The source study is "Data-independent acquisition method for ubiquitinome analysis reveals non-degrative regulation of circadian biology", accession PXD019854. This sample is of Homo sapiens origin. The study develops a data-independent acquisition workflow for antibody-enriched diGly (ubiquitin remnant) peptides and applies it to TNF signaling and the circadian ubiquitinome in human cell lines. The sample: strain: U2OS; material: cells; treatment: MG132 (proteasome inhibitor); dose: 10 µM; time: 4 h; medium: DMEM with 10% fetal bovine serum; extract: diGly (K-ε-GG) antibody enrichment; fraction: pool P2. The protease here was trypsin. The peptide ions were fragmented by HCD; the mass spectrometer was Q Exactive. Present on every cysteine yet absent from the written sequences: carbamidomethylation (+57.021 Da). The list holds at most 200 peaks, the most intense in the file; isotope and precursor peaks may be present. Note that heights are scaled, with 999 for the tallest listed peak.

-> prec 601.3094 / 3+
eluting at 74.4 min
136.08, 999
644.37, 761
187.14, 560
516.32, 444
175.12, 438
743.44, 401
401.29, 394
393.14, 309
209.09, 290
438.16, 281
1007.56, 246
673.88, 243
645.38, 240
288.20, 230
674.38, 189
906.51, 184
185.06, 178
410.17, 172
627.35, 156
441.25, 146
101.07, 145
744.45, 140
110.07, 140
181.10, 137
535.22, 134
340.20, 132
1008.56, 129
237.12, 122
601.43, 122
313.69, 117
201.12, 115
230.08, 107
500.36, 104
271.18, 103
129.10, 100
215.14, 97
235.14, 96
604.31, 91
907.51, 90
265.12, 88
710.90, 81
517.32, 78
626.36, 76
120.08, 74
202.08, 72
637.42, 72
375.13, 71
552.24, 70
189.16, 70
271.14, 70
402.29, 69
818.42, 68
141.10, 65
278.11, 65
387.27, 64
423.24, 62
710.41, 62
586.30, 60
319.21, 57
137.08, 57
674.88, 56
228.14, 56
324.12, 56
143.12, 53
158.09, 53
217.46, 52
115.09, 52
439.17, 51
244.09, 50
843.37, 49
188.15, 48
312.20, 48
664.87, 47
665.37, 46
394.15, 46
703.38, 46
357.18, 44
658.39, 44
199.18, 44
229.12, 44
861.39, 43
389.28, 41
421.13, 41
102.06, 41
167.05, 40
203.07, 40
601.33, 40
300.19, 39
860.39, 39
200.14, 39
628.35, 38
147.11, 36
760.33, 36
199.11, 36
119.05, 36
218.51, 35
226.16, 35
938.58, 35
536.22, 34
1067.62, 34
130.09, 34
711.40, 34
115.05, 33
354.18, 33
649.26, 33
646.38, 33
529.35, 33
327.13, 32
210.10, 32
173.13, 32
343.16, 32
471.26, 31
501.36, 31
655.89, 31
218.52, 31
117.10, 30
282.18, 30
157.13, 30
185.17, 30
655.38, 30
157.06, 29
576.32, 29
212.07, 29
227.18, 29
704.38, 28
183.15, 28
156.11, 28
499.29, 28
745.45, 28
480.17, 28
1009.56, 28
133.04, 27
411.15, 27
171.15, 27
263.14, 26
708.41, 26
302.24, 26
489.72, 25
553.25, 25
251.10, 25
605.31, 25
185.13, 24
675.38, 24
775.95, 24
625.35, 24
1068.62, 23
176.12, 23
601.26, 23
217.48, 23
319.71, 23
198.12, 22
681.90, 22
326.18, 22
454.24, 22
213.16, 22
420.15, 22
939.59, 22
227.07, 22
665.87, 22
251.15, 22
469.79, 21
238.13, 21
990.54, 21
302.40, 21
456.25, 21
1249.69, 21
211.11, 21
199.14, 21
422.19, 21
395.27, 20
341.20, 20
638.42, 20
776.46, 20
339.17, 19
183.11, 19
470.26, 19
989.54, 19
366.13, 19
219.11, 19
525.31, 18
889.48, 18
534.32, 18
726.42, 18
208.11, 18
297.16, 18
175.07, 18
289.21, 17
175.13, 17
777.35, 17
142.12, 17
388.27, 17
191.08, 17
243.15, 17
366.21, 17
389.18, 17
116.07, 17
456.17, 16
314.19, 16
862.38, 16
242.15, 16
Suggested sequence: EPDNPK[+114.0429]TYVQDILR
Certainty: 99%
Not ruled out: n/a
Chemical formula: C78H124N22O27
Precursor mass error: +3.2 ppm
Matched intensity: 63%
Backbone bonds with an ion: 10 of 13
Species: Homo sapiens
Order not fixed by the main ion series: E1-N4
Assigned peaks:
136.08,immonium Y
644.37,y(5)
516.32,y(4)
175.12,y(1)
743.44,y(6)
401.29,y(3)
209.09,b(2)-H2O
438.16,b(4)-H2O
1007.56,y(8)
673.88,y(10)^2+
645.38,y(5) 13C
288.20,y(2)
674.38,y(10)^2+ 13C
906.51,y(7)
627.35,y(5)-NH3
441.25,PK[+114.0429]T internal
101.07,immonium Q
744.45,y(6) 13C
535.22,b(5)-H2O
340.20,PK[+114.0429] internal
1008.56,y(8) 13C
237.12,TY-CO internal
313.69,y(5)-H2O^2+
201.12,DI-CO internal
230.08,DN internal
271.18,y(2)-NH3
235.14,YV-CO internal
604.31,PK[+114.0429]TY internal
907.51,y(7) 13C
265.12,TY internal
517.32,y(4) 13C
626.36,y(5)-H2O
202.08,DN-CO internal
402.29,y(3) 13C
423.24,PK[+114.0429]T-H2O internal
137.08,immonium Y 13C
674.88,y(10)^2+ 13C2
228.14,VQ internal
324.12,b(3)-H2O
158.09,y(1)-NH3
439.17,b(4)-H2O 13C
244.09,QD internal
312.20,PK[+114.0429]-CO internal
664.87,y(10)-H2O^2+
665.37,y(10)-H2O^2+ 13C
703.38,PK[+114.0429]TYV internal
357.18,QDI internal
199.18,IL-CO internal
229.12,DI internal
102.06,a(1)
200.14,VQ-CO internal
628.35,y(5)-NH3 13C
199.11,a(2)
536.22,b(5)-H2O 13C
646.38,y(5) 13C2
327.13,PDN internal
210.10,b(2)-H2O 13C
343.16,VQD internal
227.18,IL internal
704.38,PK[+114.0429]TYV internal 13C
499.29,y(4)-NH3
745.45,y(6) 13C2
1009.56,y(8) 13C2
263.14,YV internal
605.31,PK[+114.0429]TY internal 13C
675.38,y(10)^2+ 13C3
625.35,y(9)^2+
176.12,y(1) 13C
454.24,NPK[+114.0429] internal
665.87,y(10)-H2O^2+ 13C2
238.13,TY-CO internal 13C
990.54,y(8)-H2O 13C
456.25,VQDI internal
1249.69,y(9)
341.20,PK[+114.0429] internal 13C
470.26,QDIL internal
989.54,y(8)-H2O
889.48,y(7)-NH3
726.42,y(6)-NH3
289.21,y(2) 13C
777.35,b(6)-H2O
389.18,b(6)-H2O^2+
456.17,b(4)
314.19,y(5)-H2O^2+ 13C